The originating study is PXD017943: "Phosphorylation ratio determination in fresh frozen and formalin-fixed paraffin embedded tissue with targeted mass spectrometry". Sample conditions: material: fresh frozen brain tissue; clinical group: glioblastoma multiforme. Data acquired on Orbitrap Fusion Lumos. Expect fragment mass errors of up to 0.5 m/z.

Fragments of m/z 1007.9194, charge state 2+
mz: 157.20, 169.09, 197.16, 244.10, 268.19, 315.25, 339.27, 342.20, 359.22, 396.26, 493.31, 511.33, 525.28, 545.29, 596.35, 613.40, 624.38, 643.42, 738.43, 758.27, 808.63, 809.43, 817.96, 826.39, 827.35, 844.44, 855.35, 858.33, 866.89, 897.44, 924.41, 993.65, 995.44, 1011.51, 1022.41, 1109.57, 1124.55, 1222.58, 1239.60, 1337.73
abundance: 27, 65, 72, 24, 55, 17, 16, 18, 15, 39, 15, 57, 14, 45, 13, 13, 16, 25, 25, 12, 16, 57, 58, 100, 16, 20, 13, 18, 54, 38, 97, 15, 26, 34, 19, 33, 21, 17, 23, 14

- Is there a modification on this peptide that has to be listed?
  Yes: phosphorylation on S12 and phosphorylation on S16.

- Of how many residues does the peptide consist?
  Number of residues: 17.

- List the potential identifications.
  AIPVAQDLNAPS(+79.97)DWDS(+79.97)R (0.99)

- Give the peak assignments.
  157.20: a_2 or y_1-H2O, 244.10: y_2-H3PO4, 342.20: y_2, 359.22: y_3-H3PO4, 545.29: y_4-H3PO4, 643.42: y_4, 758.27: y_5, 808.63: b_8, 817.96: y_13++, 924.41: y_7-H3PO4, 993.65: b_10, 995.44: y_8-H3PO4, 1022.41: y_7, 1109.57: y_9-H3PO4, 1222.58: y_10-H3PO4, 1239.60: b_12-H2O, 1337.73: y_11-H3PO4

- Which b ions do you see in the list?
  b8 and b10.

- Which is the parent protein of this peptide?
  Osteopontin (SPP1, P10451), residues 204 to 220.